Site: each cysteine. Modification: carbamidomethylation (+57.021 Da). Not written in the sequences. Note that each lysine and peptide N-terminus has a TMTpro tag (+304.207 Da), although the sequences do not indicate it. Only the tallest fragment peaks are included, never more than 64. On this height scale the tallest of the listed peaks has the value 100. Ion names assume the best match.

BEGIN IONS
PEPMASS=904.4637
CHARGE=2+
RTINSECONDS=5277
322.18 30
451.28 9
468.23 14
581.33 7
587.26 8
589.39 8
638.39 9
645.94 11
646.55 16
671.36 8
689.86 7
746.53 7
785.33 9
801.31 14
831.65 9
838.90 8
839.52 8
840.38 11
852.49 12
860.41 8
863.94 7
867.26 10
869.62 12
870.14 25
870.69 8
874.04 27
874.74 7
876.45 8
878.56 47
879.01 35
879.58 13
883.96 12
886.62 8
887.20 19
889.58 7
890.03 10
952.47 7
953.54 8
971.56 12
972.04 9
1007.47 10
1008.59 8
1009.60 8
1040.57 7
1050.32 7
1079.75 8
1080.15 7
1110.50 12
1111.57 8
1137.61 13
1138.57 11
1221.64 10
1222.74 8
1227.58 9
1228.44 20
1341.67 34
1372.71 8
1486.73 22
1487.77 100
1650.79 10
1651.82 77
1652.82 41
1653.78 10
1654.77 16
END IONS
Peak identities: 322.18 y2, 671.36 y5, 1227.58 y10, 468.23 b1, 581.33 b2, 638.39 b3, 1008.59 b6, 1137.61 b7, 1486.73 b10, 1040.57 y8-NH3, 1138.57 b7 isotope
Top hit: YLGIQEEFSDFR
Estimated probability: 90%
Other contenders: none in contention
Mods: only the fixed ones | Chemical formula: C77[13C]7H123N17[15N]2O25 | Error: +0.9 ppm | Matched intensity: 14% | Source protein: Uncharacterized protein (KY5_1257, A0A291Q445) | Location: 143-154 | Order not fixed by the main ion series: I4-E6, F8-D10, F11-R12

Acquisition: Source organism: Streptomyces formicae. The digestion used trypsin. These are CID spectra acquired on Orbitrap Eclipse. Fragment masses are of low resolution, good to about 0.5 m/z.